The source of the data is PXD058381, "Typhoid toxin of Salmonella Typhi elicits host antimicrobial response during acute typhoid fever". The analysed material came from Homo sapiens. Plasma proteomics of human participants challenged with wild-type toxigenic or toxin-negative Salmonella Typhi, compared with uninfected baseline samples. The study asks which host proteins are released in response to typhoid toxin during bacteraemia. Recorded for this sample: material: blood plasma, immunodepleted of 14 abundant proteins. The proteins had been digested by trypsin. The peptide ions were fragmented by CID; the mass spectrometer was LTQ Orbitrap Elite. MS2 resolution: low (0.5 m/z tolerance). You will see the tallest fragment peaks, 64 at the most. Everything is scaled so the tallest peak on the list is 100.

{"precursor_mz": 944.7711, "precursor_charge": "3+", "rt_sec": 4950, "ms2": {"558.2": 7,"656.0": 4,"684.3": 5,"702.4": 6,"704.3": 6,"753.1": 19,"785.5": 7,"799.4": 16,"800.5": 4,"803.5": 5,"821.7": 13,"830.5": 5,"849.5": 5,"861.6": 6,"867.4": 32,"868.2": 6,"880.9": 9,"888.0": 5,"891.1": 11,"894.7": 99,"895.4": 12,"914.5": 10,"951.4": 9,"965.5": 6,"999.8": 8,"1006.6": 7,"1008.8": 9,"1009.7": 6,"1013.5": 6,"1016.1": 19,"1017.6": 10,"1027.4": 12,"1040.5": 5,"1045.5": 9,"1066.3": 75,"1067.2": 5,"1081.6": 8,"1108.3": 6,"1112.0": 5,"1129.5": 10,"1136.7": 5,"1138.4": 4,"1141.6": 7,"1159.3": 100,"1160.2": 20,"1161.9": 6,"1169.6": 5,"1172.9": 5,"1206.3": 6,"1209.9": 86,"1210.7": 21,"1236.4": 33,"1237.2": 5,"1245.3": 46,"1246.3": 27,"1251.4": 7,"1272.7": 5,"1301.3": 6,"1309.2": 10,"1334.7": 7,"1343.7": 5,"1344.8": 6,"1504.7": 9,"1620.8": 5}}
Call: SGAQATWTELPWPHEKVDGALC(+47.98)MEK (confidence 85%)
Modified residues: trioxidation on C22
Chemical formula: C123H186N32O41S2
Explained intensity: 67%
Bonds covered: 15 of 24
Source protein: Hemopexin (HPX, P02790)
Species: Homo sapiens
Observed mass: 2831.291 Da
Fragment annotation:
  558.2 y4
  799.4 y7
  1013.5 y9
  1141.6 y10
  1504.7 y13
  753.1 y13²⁺
  894.7 y15²⁺
  1066.3 y18²⁺
  1159.3 y19²⁺
  1209.9 y20²⁺
  1245.3 y21²⁺
  1309.2 y22²⁺
  1344.8 y23²⁺
  702.4 b7
  803.5 b8
  1045.5 b10
  1081.6 b20²⁺
  1343.7 b24²⁺
  684.3 b7-H2O
  785.5 b8-H2O
  1027.4 b10-H2O
  656.0 b12-H2O²⁺
  1008.8 b18-H2O²⁺
  1334.7 b24-H2O²⁺
  914.5 y8 or b9-H2O
  1017.6 b18²⁺ or a10
  1129.5 b21-H2O²⁺ or b21-NH3²⁺
  1236.4 y21-H2O²⁺ or y21-NH3²⁺
  800.5 y7 13C